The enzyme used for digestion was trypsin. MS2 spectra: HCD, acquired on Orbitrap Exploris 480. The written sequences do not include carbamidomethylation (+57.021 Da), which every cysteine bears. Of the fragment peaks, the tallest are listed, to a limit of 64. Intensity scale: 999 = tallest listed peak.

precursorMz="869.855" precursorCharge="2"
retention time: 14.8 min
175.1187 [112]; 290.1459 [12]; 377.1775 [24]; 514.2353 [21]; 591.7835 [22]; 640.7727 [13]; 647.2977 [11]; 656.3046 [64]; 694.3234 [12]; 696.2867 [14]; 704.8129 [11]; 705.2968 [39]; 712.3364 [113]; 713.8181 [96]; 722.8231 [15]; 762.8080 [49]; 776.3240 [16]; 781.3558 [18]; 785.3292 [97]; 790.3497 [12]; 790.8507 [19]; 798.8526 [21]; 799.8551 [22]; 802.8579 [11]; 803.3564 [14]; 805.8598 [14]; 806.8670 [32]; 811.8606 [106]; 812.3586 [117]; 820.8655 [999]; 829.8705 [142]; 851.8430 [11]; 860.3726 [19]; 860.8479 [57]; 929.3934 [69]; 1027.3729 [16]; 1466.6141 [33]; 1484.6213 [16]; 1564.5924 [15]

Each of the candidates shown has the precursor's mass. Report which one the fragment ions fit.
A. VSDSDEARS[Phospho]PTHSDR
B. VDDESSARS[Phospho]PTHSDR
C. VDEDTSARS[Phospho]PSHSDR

VDDESSARS[Phospho]PTHSDR, labeled B. Matched b and y ions per candidate: 8 for A, 11 for B and 7 for C.

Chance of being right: 99%
Interpreted peaks:
y1	175.1187
y2	290.1459
y3	377.1775
y4	514.2353
y6	712.3364
y11^2+	640.7727
y12^2+	705.2968
y13^2+	762.8080
b8	860.3726
b9	1027.3729
b14	1564.5924
y6-H2O	694.3234
y7-H3PO4	781.3558
y11-H3PO4^2+	591.7835
y12-H3PO4^2+	656.3046
y12-H2O^2+	696.2867
y13-H3PO4^2+	713.8181
b9-H3PO4	929.3934
b14-H3PO4	1466.6141
prec-H3PO4^2+	820.8655
prec-H2O^2+	860.8479